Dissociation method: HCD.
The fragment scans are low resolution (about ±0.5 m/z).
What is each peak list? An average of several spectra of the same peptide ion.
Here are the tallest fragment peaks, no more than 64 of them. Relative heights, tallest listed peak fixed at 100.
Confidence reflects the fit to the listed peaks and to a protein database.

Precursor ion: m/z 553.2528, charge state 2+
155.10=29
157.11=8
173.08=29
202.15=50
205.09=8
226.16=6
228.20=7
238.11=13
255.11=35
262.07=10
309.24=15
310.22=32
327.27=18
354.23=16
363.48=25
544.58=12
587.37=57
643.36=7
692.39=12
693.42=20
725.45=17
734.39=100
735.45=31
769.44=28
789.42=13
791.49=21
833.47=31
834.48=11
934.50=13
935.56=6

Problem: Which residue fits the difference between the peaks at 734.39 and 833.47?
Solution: Gap 99.08: valine (V), residue mass 99.07.

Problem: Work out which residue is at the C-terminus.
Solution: Lysine (K).

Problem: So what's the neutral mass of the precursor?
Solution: From (m/z − 1.00728) × 2 we get 1104.491 Da.

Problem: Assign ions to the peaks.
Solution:
ion	m/z
y2 +YK	310.22
y5 +GGY	587.37
y6 +M(+15.99)	734.39
y7 +V	833.47
y8 +T	934.50
b2-NH3	155.10
b3-H2O	255.11
b4-H2O	354.23
precursor-H2O++	544.58
y6 iso1	735.45
y7 iso1	834.48
y8 iso1	935.56

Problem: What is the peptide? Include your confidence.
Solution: GNTVM(+15.99)GGYYK
Confidence in the match: 99%
Close rivals: -

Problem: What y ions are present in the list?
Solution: y2, y5, y6, y7 and y8.

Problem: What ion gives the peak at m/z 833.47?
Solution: The ion y7 gives the peak at m/z 833.47; it corresponds to the last 7 residues (VMGGYYK), charge 1+.

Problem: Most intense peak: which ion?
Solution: mz=734.39; ion=y6; description=the last 6 residues (MGGYYK), charge 1+